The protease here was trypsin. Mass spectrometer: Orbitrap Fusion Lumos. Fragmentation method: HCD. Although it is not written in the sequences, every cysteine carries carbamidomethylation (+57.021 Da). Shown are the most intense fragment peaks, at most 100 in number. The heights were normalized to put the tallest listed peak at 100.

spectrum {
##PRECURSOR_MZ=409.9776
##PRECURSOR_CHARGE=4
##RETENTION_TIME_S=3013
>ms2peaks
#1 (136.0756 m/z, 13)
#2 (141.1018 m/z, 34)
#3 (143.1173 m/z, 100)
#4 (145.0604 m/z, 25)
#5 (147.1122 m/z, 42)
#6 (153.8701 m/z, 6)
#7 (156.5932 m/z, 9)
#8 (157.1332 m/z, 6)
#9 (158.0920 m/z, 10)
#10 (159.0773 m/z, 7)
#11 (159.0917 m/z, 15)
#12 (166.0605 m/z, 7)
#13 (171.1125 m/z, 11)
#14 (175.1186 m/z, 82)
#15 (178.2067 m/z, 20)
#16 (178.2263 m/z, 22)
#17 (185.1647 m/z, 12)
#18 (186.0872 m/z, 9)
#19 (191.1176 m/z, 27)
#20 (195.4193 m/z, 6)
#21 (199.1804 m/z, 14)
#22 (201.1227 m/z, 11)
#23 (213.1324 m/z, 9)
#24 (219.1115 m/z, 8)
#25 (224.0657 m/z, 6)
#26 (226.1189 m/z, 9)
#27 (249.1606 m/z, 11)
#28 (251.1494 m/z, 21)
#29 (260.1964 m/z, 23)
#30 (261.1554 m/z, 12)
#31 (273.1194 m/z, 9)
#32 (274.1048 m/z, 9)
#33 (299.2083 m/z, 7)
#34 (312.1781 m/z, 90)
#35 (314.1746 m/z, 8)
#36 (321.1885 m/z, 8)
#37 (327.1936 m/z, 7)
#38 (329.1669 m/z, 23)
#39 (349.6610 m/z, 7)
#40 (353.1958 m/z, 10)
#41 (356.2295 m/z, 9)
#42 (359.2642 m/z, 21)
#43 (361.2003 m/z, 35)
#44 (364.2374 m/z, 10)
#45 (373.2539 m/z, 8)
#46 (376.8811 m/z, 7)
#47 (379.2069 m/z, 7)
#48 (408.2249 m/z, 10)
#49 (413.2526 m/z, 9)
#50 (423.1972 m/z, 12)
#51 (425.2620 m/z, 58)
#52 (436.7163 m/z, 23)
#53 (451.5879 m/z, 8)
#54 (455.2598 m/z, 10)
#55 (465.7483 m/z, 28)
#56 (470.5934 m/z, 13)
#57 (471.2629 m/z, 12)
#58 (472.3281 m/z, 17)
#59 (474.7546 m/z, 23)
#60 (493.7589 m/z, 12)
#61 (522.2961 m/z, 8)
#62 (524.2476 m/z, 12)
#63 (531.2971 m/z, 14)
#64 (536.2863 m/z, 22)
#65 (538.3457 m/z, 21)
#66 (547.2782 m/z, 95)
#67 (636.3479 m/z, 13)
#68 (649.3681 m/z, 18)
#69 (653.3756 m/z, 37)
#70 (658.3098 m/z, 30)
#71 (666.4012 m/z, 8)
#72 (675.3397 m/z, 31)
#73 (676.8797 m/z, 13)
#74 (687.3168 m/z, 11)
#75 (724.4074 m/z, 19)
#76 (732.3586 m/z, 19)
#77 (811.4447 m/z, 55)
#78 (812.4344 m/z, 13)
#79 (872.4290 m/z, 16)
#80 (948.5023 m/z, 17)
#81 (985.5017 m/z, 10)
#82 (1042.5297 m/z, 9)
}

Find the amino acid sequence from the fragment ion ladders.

A precursor at m/z 409.9776 with charge 4+ means a neutral mass of 1635.881 Da.

Reading from the C-terminal end, the y series starts at water plus a proton (19.018):
y1 175.1186: +156.1008 = R
y2 312.1781: +137.0595 = H
y3 425.2620: +113.0839 = L/I
y4 538.3457: +113.0837 = L/I
y5 653.3756: +115.0299 = D
y6 724.4074: +71.0318 = A
y7 811.4447: +87.0373 = S
y8 948.5023: +137.0576 = H
Last y -> MH+ (whole peptide): 688.39 = unidentified residues

Take a proton (1.007) as the start and read the b series from the N-terminus:
b2 171.1125: +170.1052 = a gap consistent with A + V, or G + L/I
b? 413.2526: +242.1401 = a gap consistent with E + L/I, or K + N

Across the two ladders, b 413.2526 to the complement of y 948.5023: 276.14 = a gap consistent with L/I + Y

That gives [gap 170.1052][gap 242.1401][gap 276.14]HSADLLHR; these steps do not settle the rest. L is written for L/I.

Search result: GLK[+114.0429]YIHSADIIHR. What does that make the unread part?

GL accounts for the 170.1052 gap (calc. 170.106).
K[+114.0429] accounts for the 242.1401 gap (calc. 242.138).
YI accounts for the 276.14 gap (calc. 276.147).
Calculated mass 1635.885 Da; observed 1635.881 Da.

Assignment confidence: high
Ions assigned: 175.1186 (y1 +R); 312.1781 (y2 +H); 156.5932 (y2++); 425.2620 (y3 +I); 213.1324 (y3++); 538.3457 (y4 +I); 653.3756 (y5 +D); 327.1936 (y5++); 724.4074 (y6 +A); 811.4447 (y7 +S); 948.5023 (y8 +H); 474.7546 (y8++); 531.2971 (y9++ +I); 171.1125 (b2 +GL); 413.2526 (b3 +K[+114.0429]); 158.0920 (y1-NH3); 636.3479 (y5-NH3); 465.7483 (y8-H2O++); 522.2961 (y9-H2O++); 143.1173 (a2); 274.1048 (int(SAD)); 364.2374 (int(IIH)); 136.0756 (immonium Y)